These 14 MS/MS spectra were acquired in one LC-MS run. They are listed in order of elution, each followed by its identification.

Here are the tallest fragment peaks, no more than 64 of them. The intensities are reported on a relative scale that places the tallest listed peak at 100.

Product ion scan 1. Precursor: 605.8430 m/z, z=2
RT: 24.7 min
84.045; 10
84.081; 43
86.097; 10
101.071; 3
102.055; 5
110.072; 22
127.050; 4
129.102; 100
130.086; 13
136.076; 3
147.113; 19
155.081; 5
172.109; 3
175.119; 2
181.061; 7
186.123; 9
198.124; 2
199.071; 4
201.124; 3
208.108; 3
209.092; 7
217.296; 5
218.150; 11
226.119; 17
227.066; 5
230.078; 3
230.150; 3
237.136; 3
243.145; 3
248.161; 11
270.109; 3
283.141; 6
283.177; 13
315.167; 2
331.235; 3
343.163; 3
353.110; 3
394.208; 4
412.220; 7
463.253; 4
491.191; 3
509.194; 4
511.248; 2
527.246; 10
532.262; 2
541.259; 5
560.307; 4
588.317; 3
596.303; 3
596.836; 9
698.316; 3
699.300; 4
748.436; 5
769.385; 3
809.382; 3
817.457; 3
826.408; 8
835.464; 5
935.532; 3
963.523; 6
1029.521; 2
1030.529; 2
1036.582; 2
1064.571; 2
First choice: LYRTTLSQTK (prob. 90%)
Modifications: none
Intensity explained: 52%
Organism: Mus musculus
Peak annotations: immonium Q-NH3 = 84.045; immonium K-NH3 = 84.081; immonium L/I = 86.097; immonium Q = 101.071; y(1)-H2O = 129.102; y(1)-NH3 = 130.086; immonium Y = 136.076; y(1) = 147.113; y(2)-H2O = 230.150; y(2) = 248.161; y(4) = 463.253; precursor-H2O 2+ = 596.836; b(6) = 748.436; b(7)-H2O = 817.457; b(7) = 835.464; a(8) = 935.532; b(8) = 963.523; a(9) = 1036.582; b(9) = 1064.571

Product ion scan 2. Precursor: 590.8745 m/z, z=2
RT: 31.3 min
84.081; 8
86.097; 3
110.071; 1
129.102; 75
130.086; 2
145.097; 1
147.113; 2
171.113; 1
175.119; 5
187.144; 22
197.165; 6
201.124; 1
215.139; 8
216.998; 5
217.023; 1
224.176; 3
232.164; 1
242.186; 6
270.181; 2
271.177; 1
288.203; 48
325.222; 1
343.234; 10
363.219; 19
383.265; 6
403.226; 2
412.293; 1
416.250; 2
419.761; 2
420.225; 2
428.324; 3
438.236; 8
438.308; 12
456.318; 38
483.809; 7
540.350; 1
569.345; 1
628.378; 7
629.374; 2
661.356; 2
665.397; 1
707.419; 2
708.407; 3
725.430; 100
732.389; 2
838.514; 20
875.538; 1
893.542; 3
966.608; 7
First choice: TLKLPPKDLR (prob. 99%)
Modifications: none
Intensity explained: 74%
Organism: Mus musculus
Peak annotations: immonium K-NH3 = 84.081; immonium L/I = 86.097; y(1) = 175.119; a(2) = 187.144; b(2) = 215.139; int(LK) = 242.186; y(2)-NH3 = 271.177; y(2) = 288.203; b(3)-H2O = 325.222; b(3) = 343.234; y(6) 2+ = 363.219; y(3) = 403.226; y(7) 2+ = 419.761; a(4) = 428.324; int(PPKD) = 438.236; b(4)-H2O = 438.308; b(4) = 456.318; y(8) 2+ = 483.809; y(9) 2+ = 540.350; y(5) = 628.378; y(6)-H2O = 707.419; y(6)-NH3 = 708.407; y(6) = 725.430; y(7) = 838.514; b(8)-H2O = 875.538; b(8) = 893.542; y(8) = 966.608

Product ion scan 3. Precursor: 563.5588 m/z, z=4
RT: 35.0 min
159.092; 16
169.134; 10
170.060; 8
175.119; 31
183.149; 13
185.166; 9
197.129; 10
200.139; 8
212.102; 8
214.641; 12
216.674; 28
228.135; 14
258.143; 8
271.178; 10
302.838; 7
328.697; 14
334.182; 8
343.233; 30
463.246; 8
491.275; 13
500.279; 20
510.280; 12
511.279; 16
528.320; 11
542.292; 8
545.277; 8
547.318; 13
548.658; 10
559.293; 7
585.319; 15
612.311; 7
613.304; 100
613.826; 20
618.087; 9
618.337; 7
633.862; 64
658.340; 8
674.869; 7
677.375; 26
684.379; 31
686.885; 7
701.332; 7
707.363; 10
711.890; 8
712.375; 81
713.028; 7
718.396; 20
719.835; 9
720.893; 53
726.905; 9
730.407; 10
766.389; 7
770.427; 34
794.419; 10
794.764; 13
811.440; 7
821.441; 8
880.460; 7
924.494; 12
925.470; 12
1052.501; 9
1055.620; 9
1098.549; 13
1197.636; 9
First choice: RPTSNGVVSSPNSTSRPALPVK (prob. 90%)
Modifications: none
Intensity explained: 48%
Organism: Mus musculus
Peak annotations: int(PV-CO) = 169.134; int(PV) = 197.129; int(PN) = 212.102; y(3) = 343.233; y(10) 2+ = 528.320; b(6) = 613.304; y(12) 2+ = 633.862; y(13) 2+ = 677.375; a(7) = 684.379; y(14)-H2O 2+ = 711.890; b(7) = 712.375; y(14) 2+ = 720.893; y(15) 2+ = 770.427; b(8)-NH3 = 794.419; b(8) = 811.440; b(9)-H2O = 880.460; y(10) = 1055.620

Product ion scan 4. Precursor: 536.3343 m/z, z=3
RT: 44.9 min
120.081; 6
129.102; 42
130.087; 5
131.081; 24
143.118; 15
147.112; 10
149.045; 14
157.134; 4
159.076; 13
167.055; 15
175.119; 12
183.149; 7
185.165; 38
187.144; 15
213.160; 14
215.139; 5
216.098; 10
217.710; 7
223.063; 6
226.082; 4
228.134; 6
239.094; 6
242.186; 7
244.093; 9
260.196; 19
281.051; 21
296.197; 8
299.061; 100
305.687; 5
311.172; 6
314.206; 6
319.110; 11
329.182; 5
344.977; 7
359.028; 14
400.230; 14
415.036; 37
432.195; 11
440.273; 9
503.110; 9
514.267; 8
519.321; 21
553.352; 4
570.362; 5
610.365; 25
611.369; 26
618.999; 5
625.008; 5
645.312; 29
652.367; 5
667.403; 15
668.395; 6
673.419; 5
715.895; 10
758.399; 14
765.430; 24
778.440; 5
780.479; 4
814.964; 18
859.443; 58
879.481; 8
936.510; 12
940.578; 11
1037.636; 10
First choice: LKQSLPPGLAVKDLK (prob. 90%)
Modifications: none
Intensity explained: 19%
Organism: Mus musculus
Peak annotations: y(1)-H2O = 129.102; y(1)-NH3 = 130.087; y(1) = 147.112; b(2) = 242.186; y(2) = 260.196; y(10) 2+ = 519.321; b(5) = 570.362; y(12)-H2O 2+ = 610.365; b(6) = 667.403; y(6) = 673.419; y(9) = 940.578; y(10) = 1037.636

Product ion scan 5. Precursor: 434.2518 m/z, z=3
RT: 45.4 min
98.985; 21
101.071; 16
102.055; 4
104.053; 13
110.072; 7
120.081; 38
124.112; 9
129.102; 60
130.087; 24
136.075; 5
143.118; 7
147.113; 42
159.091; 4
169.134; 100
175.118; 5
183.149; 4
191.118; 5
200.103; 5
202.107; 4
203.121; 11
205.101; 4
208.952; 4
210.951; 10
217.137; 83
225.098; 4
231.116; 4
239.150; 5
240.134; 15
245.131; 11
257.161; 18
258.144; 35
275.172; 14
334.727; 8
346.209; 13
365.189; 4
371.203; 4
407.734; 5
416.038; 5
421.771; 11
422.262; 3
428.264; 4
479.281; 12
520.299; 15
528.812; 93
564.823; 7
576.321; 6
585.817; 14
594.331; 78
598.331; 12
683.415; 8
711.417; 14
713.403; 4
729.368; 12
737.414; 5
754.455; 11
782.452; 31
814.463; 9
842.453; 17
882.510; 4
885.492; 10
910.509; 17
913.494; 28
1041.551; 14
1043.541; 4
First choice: IMVDRINLAQK (prob. 99%)
Modifications: none
Intensity explained: 55%
Organism: Mus musculus
Peak annotations: immonium Q = 101.071; immonium M = 104.053; y(1)-H2O = 129.102; y(1)-NH3 = 130.087; y(1) = 147.113; int(AQ) = 200.103; int(MV-CO) = 203.121; a(2) = 217.137; int(MV) = 231.116; b(2) = 245.131; y(2)-H2O = 257.161; y(2)-NH3 = 258.144; y(2) = 275.172; y(3) = 346.209; int(VDR) = 371.203; y(8) 2+ = 479.281; y(9)-NH3 2+ = 520.299; y(9) 2+ = 528.812; y(10)-NH3 2+ = 585.817; y(10) 2+ = 594.331; a(7) = 814.463; b(7) = 842.453

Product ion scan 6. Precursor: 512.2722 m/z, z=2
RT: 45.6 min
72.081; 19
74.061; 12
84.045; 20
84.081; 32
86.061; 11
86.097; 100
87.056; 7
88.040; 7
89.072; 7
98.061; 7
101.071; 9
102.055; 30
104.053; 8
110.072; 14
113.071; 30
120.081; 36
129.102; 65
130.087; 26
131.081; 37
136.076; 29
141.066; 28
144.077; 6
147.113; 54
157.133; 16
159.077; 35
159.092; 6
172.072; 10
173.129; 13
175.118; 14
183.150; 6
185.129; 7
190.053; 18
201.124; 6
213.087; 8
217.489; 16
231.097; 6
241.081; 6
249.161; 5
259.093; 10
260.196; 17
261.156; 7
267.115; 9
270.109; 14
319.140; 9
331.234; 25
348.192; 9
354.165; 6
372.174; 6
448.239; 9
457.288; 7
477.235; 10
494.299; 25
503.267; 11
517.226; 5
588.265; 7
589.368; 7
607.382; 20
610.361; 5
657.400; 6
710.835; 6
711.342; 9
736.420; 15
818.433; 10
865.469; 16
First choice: GTEELYAIK (prob. 99%)
Modifications: none
Intensity explained: 66%
Organism: Mus musculus
Peak annotations: immonium T = 74.061; immonium E-H2O = 84.045; immonium K-NH3 = 84.081; immonium L/I = 86.097; immonium E = 102.055; y(1)-H2O = 129.102; y(1)-NH3 = 130.087; a(2) = 131.081; immonium Y = 136.076; b(2)-H2O = 141.066; y(1) = 147.113; int(AI-CO) = 157.133; b(2) = 159.077; int(AI) = 185.129; int(TE-H2O) = 213.087; int(TE) = 231.097; int(EE-H2O) = 241.081; int(EE) = 259.093; y(2) = 260.196; b(3)-H2O = 270.109; y(3) = 331.234; int(LYA) = 348.192; int(EEL-H2O) = 354.165; int(EEL) = 372.174; int(ELYA) = 477.235; y(4) = 494.299; precursor-H2O 2+ = 503.267; y(5) = 607.382; y(6) = 736.420; y(7) = 865.469

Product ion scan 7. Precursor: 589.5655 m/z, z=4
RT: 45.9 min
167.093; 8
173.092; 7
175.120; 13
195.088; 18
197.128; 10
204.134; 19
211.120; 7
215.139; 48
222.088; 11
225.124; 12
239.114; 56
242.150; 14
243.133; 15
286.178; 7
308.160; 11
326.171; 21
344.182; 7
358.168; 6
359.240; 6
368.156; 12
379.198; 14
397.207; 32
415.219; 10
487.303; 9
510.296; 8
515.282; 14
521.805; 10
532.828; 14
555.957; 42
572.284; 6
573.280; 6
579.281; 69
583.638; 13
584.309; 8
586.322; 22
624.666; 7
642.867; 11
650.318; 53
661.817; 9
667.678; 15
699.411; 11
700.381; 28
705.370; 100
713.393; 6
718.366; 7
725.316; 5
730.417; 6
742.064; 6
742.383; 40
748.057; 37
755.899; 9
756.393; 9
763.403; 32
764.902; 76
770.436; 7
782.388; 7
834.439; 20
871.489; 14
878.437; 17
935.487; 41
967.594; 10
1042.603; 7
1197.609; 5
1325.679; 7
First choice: LQLETTERQRGGAEGELQALR (prob. 90%)
Modifications: none
Intensity explained: 19%
Organism: Mus musculus
Peak annotations: y(1) = 175.120; b(2)-NH3 = 225.124; b(2) = 242.150; y(3) = 359.240; y(4) = 487.303; y(17) 3+ = 624.666; y(18) 3+ = 667.678; y(19) 3+ = 705.370; y(20) 3+ = 748.057; b(16) 2+ = 878.437
Further peaks fit a co-eluting peptide: EITALAPSTM(ox)K, charge 2, m/z 589.31; its peaks: b(2) = 243.133; b(3) = 344.182; b(4) = 415.219; y(5) = 579.281; y(6) = 650.318; y(7) = 763.403; y(8) = 834.439; y(9) = 935.487

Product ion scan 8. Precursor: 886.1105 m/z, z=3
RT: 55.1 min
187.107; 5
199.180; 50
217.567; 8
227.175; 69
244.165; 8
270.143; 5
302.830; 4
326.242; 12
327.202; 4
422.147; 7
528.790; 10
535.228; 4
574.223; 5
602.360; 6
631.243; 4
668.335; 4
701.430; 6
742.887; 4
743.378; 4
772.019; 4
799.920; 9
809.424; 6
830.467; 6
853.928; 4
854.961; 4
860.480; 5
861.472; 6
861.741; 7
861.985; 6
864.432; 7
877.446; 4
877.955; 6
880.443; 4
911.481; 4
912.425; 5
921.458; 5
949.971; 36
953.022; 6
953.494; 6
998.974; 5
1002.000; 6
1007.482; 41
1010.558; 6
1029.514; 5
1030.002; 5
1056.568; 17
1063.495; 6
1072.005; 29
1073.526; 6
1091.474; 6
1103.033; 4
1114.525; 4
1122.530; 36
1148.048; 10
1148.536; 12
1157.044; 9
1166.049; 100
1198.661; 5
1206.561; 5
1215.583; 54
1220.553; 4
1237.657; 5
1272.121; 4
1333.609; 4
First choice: LLVSTEDGNENSRANPEEVTQVVR (prob. 99%)
Modifications: none
Intensity explained: 73%
Organism: Mus musculus
Peak annotations: int(VS) = 187.107; a(2) = 199.180; b(2) = 227.175; b(3) = 326.242; int(QVV) = 327.202; y(9) 2+ = 528.790; y(5) = 602.360; y(6) = 701.430; y(13) 2+ = 742.887; y(14) 2+ = 799.920; y(7) = 830.467; y(15) 2+ = 864.432; precursor-NH3 3+ = 880.443; b(9)-NH3 = 912.425; y(16) 2+ = 921.458; y(17) 2+ = 949.971; y(18)-NH3 2+ = 998.974; y(18) 2+ = 1007.482; y(9) = 1056.568; y(19)-NH3 2+ = 1063.495; y(19) 2+ = 1072.005; y(20) 2+ = 1122.530; y(21)-H2O 2+ = 1157.044; y(21) 2+ = 1166.049; y(22)-H2O 2+ = 1206.561; y(22) 2+ = 1215.583; y(23) 2+ = 1272.121

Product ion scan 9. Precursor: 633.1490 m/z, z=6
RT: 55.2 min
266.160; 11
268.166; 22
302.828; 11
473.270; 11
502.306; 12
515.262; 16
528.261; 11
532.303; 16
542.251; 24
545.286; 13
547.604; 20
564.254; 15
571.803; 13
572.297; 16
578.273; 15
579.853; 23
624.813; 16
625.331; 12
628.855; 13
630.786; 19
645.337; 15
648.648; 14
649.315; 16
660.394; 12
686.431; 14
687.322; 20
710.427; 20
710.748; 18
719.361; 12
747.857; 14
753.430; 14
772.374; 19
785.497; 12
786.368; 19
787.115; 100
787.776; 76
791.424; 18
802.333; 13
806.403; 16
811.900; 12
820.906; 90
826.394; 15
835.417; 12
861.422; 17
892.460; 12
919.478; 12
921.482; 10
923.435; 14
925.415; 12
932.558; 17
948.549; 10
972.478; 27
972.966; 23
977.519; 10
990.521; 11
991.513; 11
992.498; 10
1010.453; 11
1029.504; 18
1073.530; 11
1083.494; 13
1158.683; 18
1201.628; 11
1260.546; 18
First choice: KHPFYTSPALFM(ox)ANHGQPIPGLISYSHHATGSADK (prob. 90%)
Modifications: oxidation on M12
Intensity explained: 36%
Organism: Mus musculus
Peak annotations: b(2) = 266.160; int(IPG) = 268.166; b(9) 2+ = 515.262; y(16) 3+ = 547.604; b(10) 2+ = 571.803; y(6) = 578.273; y(12) 2+ = 630.786; b(11) 2+ = 645.337; b(17) 3+ = 648.648; y(7) = 649.315; y(13) 2+ = 687.322; y(15) 2+ = 772.374; y(8) = 786.368; y(16)-H2O 2+ = 811.900; y(16) 2+ = 820.906; b(7) = 861.422; y(9) = 923.435; b(17) 2+ = 972.478; y(10) = 1010.453; b(9) = 1029.504; y(12) = 1260.546

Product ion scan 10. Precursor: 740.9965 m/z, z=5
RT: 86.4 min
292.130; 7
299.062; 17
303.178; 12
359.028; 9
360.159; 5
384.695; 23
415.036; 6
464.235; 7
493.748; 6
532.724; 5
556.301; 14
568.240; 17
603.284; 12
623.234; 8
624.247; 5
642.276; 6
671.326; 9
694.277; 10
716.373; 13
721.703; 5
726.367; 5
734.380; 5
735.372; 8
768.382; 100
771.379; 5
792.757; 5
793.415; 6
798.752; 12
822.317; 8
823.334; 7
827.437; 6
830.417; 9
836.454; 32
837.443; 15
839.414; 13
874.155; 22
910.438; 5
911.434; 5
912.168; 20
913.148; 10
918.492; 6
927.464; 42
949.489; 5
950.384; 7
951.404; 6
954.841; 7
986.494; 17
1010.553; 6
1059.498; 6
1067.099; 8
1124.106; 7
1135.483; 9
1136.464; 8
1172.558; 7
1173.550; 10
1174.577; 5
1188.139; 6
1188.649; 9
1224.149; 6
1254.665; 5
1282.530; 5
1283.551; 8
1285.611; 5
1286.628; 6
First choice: VMEKPSPLLVGREFVRQYYTLLNQAPDMLHR (prob. 90%)
Modifications: none
Intensity explained: 39%
Organism: Mus musculus
Peak annotations: b(3) = 360.159; y(6) 2+ = 384.695; y(4) = 556.301; y(5) = 671.326; y(6) = 768.382; b(20) 3+ = 798.752; b(21) 3+ = 836.454; y(7) = 839.414; b(22) 3+ = 874.155; b(23) 3+ = 912.168; b(24) 3+ = 954.841; y(25) 3+ = 1010.553; b(20)-H2O 2+ = 1188.649

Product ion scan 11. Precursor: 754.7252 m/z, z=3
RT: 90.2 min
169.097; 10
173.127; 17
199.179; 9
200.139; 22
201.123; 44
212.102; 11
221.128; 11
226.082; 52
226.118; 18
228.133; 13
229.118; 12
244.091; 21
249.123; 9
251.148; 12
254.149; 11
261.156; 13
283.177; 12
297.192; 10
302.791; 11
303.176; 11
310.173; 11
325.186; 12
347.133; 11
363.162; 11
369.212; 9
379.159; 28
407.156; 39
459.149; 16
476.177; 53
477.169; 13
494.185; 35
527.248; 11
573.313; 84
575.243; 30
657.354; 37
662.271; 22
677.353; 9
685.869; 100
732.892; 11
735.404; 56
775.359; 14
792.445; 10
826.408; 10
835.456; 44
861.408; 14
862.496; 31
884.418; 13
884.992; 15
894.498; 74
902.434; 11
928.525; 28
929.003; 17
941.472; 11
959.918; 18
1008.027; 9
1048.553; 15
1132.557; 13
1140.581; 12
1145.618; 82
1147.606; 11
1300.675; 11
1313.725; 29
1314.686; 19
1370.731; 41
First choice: (ac)-SNYSVSLVGPAPWGFRLQGGK (prob. 99%)
Modifications: acetylation on the N-terminus
Intensity explained: 68%
Organism: Mus musculus
Peak annotations: int(PA) = 169.097; int(SL-CO) = 173.127; int(SL) = 201.123; b(2)-H2O = 226.082; int(GPA) = 226.118; b(2) = 244.091; int(VGP) = 254.149; y(3) = 261.156; int(VGPA) = 325.186; a(3) = 379.159; b(3) = 407.156; b(4)-H2O = 476.177; b(4)-NH3 = 477.169; b(4) = 494.185; y(10) 2+ = 573.313; b(5)-H2O = 575.243; y(12) 2+ = 657.354; b(6)-H2O = 662.271; y(13)-NH3 2+ = 677.353; y(13) 2+ = 685.869; y(14) 2+ = 735.404; b(7)-H2O = 775.359; y(16) 2+ = 835.456; y(8) = 862.496; y(17) 2+ = 884.992; y(18) 2+ = 928.525; y(9) = 1048.553; y(10) = 1145.618; y(12) = 1313.725; y(13) = 1370.731

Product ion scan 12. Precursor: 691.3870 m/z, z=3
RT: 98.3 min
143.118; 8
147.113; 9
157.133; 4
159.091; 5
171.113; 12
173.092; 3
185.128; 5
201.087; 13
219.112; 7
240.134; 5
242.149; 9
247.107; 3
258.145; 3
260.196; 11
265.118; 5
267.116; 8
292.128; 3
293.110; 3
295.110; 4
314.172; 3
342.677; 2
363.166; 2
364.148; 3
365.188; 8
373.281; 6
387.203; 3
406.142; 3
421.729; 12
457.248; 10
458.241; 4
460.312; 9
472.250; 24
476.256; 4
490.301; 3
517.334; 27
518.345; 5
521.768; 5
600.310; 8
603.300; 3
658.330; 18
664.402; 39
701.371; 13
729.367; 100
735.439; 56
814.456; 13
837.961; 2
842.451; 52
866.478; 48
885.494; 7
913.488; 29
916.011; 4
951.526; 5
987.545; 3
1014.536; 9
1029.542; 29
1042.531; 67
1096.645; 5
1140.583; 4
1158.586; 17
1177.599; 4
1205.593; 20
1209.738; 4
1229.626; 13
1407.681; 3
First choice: VAAVGSQSYLSSILRFFVK (prob. 90%)
Modifications: none
Intensity explained: 13%
Organism: Mus musculus
Peak annotations: a(2) = 143.118; y(1) = 147.113; b(2) = 171.113; b(3) = 242.149; y(14) 2+ = 837.961; y(15) 2+ = 866.478; y(16) 2+ = 916.011; y(17) 2+ = 951.526; y(9) = 1096.645; y(10) = 1209.738
Further peaks fit a co-eluting peptide: RTVDWALAEYMAFGSLLK, charge 3, m/z 691.03; its peaks: y(2) = 260.196; y(3) = 373.281; y(4) = 460.312; b(4) = 472.250; y(5) = 517.334; b(5) = 658.330; y(6) = 664.402; b(6) = 729.367; y(7) = 735.439; b(7) = 842.451; b(8) = 913.488; y(9) = 1029.542; b(9) = 1042.531; y(10) = 1158.586; b(10) = 1205.593; y(11) = 1229.626

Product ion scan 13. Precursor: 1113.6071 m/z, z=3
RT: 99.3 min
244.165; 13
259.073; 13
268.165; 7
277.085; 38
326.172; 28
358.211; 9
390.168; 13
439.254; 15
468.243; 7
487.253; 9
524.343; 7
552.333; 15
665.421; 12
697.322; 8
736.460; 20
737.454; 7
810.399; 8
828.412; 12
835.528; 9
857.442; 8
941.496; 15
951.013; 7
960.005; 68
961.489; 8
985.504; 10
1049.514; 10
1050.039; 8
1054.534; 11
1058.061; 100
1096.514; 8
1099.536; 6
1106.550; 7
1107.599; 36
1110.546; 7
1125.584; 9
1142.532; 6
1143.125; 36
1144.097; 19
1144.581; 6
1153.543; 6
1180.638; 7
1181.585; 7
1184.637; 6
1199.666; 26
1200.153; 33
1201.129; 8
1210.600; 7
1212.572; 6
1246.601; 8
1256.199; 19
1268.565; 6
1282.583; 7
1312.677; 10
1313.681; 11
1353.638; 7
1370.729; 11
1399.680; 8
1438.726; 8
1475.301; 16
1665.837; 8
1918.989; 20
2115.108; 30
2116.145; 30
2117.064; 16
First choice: EM(ox)IPLDLLLAVPVPGVNIEEHLQLRQEEK (prob. 90%)
Modifications: oxidation on M2
Intensity explained: 59%
Organism: Mus musculus
Peak annotations: b(2)-H2O = 259.073; int(AVP) = 268.165; b(2) = 277.085; b(3)-CH4SO = 326.172; b(3) = 390.168; int(IPLD) = 439.254; int(PLDLL) = 552.333; int(PLDLLL) = 665.421; b(6)-H2O = 697.322; b(7)-H2O = 810.399; b(7) = 828.412; b(8) = 941.496; y(16)-H2O 2+ = 951.013; y(16) 2+ = 960.005; y(18) 2+ = 1058.061; y(19) 2+ = 1107.599; y(20) 2+ = 1143.125; y(9) = 1180.638; y(21) 2+ = 1199.666; y(22) 2+ = 1256.199; y(11) = 1438.726; y(26) 2+ = 1475.301; y(13) = 1665.837; y(16) = 1918.989; y(18) = 2115.108

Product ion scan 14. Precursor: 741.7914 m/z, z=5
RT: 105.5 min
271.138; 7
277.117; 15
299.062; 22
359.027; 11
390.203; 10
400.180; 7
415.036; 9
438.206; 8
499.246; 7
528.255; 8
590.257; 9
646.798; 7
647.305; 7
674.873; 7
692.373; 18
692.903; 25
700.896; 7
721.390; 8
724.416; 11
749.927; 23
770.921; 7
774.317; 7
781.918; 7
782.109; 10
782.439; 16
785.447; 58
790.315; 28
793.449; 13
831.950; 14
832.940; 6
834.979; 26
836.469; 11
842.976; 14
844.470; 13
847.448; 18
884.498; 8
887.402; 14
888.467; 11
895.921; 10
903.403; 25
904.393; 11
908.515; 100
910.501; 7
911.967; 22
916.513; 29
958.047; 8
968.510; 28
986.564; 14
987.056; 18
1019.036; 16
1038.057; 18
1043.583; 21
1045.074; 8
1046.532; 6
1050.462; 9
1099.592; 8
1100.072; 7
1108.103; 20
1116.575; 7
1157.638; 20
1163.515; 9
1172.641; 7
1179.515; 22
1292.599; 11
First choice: GHSVFM(ox)DIFELVVENGVFVANPLQERTILMRK (prob. 99%)
Modifications: oxidation on M6
Intensity explained: 53%
Organism: Mus musculus
Peak annotations: int(NGV) = 271.138; int(FE) = 277.117; int(IFE) = 390.203; int(VENG) = 400.180; b(5) = 528.255; b(10) 2+ = 590.257; b(11) 2+ = 646.798; b(11) 2+ M+1 = 647.305; y(11) 2+ = 692.903; y(12) 2+ = 749.927; y(13) 2+ = 785.447; b(7) = 790.315; y(14) 2+ = 834.979; b(16)-NH3 2+ = 887.402; b(16) 2+ = 895.921; b(8) = 903.403; y(15) 2+ = 908.515; y(16) 2+ = 958.047; y(17) 2+ = 986.564; y(18) 2+ = 1043.583; b(9) = 1050.462; y(19)-NH3 2+ = 1099.592; y(19) 2+ = 1108.103; y(20) 2+ = 1157.638; b(10) = 1179.515; b(11) = 1292.599

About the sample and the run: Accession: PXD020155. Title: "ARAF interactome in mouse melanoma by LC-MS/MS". The biological source of the sample is Mus musculus. Digestion was done with trypsin. Data were collected with HCD fragmentation on Q Exactive HF-X.